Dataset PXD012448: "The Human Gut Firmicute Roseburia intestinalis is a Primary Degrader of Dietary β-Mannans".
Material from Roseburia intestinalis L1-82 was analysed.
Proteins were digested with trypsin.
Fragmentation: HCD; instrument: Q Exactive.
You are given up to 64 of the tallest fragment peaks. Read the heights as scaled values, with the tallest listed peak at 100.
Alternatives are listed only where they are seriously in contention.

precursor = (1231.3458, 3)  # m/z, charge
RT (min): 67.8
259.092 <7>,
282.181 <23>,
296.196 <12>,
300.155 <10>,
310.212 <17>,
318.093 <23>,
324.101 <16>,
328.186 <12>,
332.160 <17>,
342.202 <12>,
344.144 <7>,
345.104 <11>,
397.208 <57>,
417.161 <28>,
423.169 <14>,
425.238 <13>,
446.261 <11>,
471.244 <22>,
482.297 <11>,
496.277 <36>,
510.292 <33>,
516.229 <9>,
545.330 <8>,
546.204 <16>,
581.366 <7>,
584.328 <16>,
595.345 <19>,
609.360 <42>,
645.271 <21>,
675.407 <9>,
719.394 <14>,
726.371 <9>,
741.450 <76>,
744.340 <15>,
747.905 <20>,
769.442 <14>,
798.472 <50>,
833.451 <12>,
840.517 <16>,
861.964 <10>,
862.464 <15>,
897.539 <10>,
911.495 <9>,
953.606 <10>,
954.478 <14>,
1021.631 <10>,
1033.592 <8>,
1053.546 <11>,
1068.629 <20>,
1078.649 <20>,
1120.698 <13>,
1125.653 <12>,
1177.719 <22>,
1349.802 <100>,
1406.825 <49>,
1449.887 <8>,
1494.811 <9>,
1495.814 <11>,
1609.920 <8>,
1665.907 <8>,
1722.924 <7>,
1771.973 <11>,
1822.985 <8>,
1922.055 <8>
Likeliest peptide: LVEELK(cam)PLVVSDDVEVVYC(cam)VPAIDIVPVVEAVK [high]
Modifications: carbamidomethylation on K6 and carbamidomethylation on C19; Precursor error: +3.0 ppm; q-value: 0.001; Protein's organism: Roseburia intestinalis; Observed mass: 3691.016 Da; Stretches of unproven order: L1-E3, P7-V9, S11-D13, V14-E15, Y18-V20, P21-I23, P27-V28, E30-K33
Interpreted peaks:
int PAI	282.18
int VPV	296.20
int AID	300.16
int PLV	310.21
int SDD	318.09
int VEV	328.19
b3	342.20
int DVE	344.14
int PAID	397.21
int VSDD	417.16
int VYC(cam)	423.17
b7-NH3++	425.24
y4	446.26
b4	471.24
int PVVEA	496.28
int PAIDI	510.29
y5	545.33
b5	584.33
int PVVEAV	595.35
int PAIDIV	609.36
y13++	675.41
y7	741.45
b13++	747.91
b6	769.44
y8	840.52
b15++	861.96
b15++ isotope	862.46
b16++	911.50
y9	953.61
y10	1068.63
b9	1078.65
b10	1177.72
y13	1349.80
b13	1494.81
b13 isotope	1495.81
b15	1722.92
y16	1771.97